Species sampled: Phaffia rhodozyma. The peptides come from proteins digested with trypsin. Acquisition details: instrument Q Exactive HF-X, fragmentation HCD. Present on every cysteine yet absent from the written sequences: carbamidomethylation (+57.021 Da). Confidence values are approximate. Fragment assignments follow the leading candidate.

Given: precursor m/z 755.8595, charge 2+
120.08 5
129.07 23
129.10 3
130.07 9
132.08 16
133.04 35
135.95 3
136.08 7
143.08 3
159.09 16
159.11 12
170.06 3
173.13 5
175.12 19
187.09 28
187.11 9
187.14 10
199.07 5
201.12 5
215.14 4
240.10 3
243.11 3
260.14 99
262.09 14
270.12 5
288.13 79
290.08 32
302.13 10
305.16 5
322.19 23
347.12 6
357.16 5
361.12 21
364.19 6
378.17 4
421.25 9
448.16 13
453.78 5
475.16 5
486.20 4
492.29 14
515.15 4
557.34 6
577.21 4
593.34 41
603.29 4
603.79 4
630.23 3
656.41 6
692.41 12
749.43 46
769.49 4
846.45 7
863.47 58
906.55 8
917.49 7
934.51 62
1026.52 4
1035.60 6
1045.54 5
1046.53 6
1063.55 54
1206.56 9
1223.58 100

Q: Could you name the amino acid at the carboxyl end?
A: Arginine (R)

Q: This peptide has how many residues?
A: 13 residues long.

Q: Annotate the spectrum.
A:
| m/z | ion |
|---|---|
| 175.12 | y(1) |
| 322.19 | y(2) |
| 421.25 | y(3) |
| 492.29 | y(4) |
| 593.34 | y(5) |
| 692.41 | y(6) |
| 749.43 | y(7) |
| 863.47 | y(8) |
| 934.51 | y(9) |
| 1063.55 | y(10) |
| 1223.58 | y(11) |
| 288.13 | b(2) |
| 448.16 | b(3) |
| 577.21 | b(4) |
| 305.16 | y(2)-NH3 |
| 846.45 | y(8)-NH3 |
| 917.49 | y(9)-NH3 |
| 1045.54 | y(10)-H2O |
| 1046.53 | y(10)-NH3 |
| 1206.56 | y(11)-NH3 |
| 603.29 | y(11)-H2O^2+ |
| 603.79 | y(11)-NH3^2+ |
| 270.12 | b(2)-H2O |
| 630.23 | b(5)-H2O |
| 260.14 | a(2) |
| 262.09 | internal CE-CO |
| 290.08 | internal CE |
| 347.12 | internal WC |
| 361.12 | internal CEA |
| 475.16 | internal CEAN |
| 120.08 | F immonium |
| 133.04 | C(cam) immonium |
| 159.09 | W immonium |

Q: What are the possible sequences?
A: TWCEANGVTAVFR
Probability correct: 99%
Other possibilities: -
Another precursor seems to contribute: SIYIEHIVPAITR/2 at m/z 756.43, with b(2) 201.12, b(3) 364.19, y(5) 557.34, y(6) 656.41, y(7) 769.49, y(8) 906.55, y(9) 1035.60